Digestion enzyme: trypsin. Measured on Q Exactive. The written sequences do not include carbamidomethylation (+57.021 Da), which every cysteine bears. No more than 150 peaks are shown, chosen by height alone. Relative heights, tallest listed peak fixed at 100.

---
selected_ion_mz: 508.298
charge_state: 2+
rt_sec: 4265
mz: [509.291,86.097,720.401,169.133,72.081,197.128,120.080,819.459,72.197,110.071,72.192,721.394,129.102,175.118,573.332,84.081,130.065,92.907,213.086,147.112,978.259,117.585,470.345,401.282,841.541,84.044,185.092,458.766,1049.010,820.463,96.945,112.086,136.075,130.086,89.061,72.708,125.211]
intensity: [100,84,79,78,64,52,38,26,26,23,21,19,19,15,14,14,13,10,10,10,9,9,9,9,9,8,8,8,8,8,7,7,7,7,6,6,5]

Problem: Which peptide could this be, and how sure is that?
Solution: VPVFGDLIR (confidence 99%)

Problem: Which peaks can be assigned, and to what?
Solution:
72.081 → imm(V)
86.097 → imm(L/I)
112.086 → imm(R-NH3)
120.080 → imm(F)
169.133 → a2
175.118 → y1
197.128 → b2
401.282 → y3
458.766 → y8(2+)
573.332 → y5
720.401 → y6
819.459 → y7
820.463 → y7 13C

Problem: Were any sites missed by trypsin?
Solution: The peptide contains none.

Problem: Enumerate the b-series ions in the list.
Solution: b2.

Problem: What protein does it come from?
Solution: Type IV pilus biogenesis protein PilC (pilC, A0A0K2G7Z0), residues 258 to 266.